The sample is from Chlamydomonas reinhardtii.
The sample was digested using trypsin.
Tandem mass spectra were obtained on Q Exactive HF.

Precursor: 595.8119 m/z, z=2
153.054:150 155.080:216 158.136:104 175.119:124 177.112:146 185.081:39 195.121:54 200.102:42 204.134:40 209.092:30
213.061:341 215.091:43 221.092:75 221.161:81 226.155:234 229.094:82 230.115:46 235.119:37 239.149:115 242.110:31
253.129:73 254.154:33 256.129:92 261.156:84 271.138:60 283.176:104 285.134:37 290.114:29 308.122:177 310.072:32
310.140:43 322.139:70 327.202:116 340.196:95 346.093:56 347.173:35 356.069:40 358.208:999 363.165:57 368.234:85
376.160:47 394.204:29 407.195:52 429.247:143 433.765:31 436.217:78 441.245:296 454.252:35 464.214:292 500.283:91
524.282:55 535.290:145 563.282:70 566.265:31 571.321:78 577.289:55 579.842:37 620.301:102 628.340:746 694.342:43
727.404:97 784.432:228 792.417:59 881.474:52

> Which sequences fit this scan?
[-17.0265]-QPTPGVGAAAPGGK, 99%

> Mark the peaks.
358.208 y4, 628.340 y8, 441.245 y11 2+, 464.214 b5, 784.432 y10, 155.080 internal PG, 535.290 a6, 429.247 y5, 620.301 b7, 727.404 y9, 340.196 y4-H2O, 256.129 internal TPG, 500.283 y6, 261.156 y3, 436.217 a5, 571.321 y7, 563.282 b6, 271.138 internal GAAA, 407.195 b4, 881.474 y11, 310.140 b3, 200.102 internal GAA, 204.134 y2, 209.092 b2